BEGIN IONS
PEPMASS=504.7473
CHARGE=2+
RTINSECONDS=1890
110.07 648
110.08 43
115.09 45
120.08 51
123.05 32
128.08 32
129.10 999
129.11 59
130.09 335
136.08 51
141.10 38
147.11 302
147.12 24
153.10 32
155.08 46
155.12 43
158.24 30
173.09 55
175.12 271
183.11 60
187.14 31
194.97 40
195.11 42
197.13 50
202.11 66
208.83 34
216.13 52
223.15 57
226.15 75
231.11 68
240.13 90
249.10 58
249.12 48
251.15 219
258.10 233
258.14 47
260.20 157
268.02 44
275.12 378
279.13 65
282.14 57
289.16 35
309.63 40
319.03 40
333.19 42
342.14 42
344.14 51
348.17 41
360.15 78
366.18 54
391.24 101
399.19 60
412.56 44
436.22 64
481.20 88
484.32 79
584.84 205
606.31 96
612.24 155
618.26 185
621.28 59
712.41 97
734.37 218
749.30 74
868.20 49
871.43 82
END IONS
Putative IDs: {"HHLDDMLK": "near certain"}
Modified residues: none
Monoisotopic mass: 1007.4859 Da
Intensity explained: 54%
Bonds covered: 6 of 7
Source protein: Tuftelin (TUFT1, Q9NNX1)
Species: Homo sapiens
Order taken from the database: none
Ions assigned:
147.11 y1
260.20 y2
391.24 y3
621.28 y5
734.37 y6
871.43 y7
436.22 y7++
275.12 b2
618.26 b5
309.63 b5++
749.30 b6
129.10 y1-H2O
130.09 y1-NH3
344.14 int. LDD
360.15 int. DML
366.18 int. HLD
481.20 int. HLDD
110.07 immonium H

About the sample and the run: Species: Homo sapiens. Peptides were fragmented with HCD.